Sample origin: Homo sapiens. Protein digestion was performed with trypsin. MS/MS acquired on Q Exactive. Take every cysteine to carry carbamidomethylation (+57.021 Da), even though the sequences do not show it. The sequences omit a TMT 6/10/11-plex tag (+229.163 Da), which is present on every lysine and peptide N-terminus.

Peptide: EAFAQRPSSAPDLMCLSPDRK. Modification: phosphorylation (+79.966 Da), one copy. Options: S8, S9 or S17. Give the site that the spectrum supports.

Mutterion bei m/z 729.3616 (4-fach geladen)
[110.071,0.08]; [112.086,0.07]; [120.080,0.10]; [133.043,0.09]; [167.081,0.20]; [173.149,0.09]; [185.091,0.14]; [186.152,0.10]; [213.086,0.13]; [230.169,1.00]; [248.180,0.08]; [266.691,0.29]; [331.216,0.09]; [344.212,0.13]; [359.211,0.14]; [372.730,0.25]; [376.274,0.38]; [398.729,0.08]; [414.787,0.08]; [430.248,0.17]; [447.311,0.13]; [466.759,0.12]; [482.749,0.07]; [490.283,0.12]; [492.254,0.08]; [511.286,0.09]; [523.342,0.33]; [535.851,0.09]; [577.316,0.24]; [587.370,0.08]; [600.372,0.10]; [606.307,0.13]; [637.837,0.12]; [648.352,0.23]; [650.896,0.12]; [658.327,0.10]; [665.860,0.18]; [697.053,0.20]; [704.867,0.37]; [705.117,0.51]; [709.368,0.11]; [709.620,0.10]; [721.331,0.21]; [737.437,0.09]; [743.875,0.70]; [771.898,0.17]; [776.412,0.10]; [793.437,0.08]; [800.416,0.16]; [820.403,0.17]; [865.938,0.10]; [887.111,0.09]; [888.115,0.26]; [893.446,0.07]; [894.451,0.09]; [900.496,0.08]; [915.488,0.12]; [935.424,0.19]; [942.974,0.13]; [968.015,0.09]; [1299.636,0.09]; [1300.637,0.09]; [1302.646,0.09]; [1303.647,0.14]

The modification is on S17: EAFAQRPSSAPDLMCLS[Phospho]PDRK. The ions b10++ at 637.837, b12++ at 743.875 and b13++ at 800.416 fit S17 and not S9. The site that agrees with b10++ at 637.837, b12++ at 743.875 and b13++ at 800.416 is S17 and not S8.

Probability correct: 0.99
Peaks accounted for: cleaved tag (230.169), b12++ (743.875), precursor-H3PO4++++ iso1 (705.117), y1 (376.274), precursor-H3PO4++++ (704.867), y2++ (266.691), y4++ (372.730), b3 (577.316), b4 (648.352), int PS-H2O (167.081), y9-H3PO4++ (665.860), b2 (430.248), y11-H3PO4++ (771.898), b13++ (800.416), int PS (185.091), b1 (359.211), y15-H3PO4++ (942.974), int PD (213.086), b6-NH3 (915.488), b6++ (466.759), b10++ (637.837), b5 (776.412), imm(F) (120.080), b14++ (865.938), y14-H3PO4++ (894.451), a1 (331.216), imm(C(cam)) (133.043), imm(R-NH3) (112.086), y5-H2O (893.446)